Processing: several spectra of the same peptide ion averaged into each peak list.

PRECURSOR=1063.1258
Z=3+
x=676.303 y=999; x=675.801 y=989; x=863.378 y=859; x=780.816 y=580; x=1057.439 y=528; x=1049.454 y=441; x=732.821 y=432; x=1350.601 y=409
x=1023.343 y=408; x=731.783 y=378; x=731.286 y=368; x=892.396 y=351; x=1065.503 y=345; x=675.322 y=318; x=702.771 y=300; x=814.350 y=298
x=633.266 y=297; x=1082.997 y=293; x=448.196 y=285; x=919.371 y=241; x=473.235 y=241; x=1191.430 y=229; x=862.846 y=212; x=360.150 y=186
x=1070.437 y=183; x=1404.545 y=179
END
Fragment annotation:
y4	448.196
y6	675.322
y8	863.378
y9	1049.454
y12	1350.601
y12++	675.801
y13++	732.821
y14++	814.350
y16++	892.396
y21++	1082.997
b3	360.150
b4	473.235
b5	633.266
b8	1023.343
b10	1191.430
b13	1404.545
p-NH3+++	1057.439
y12++ 13C	676.303
Plausible peptides:
  MEVLC(cam)DDC(cam)PAGGVGVYNPGFWGMNIEDGK (strong)
Formula: C137H203N35O45S4; Explained intensity: 75%; Bond coverage: 13 of 28

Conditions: In terms of species, the sample is from Zea mays. Fragmented using CID.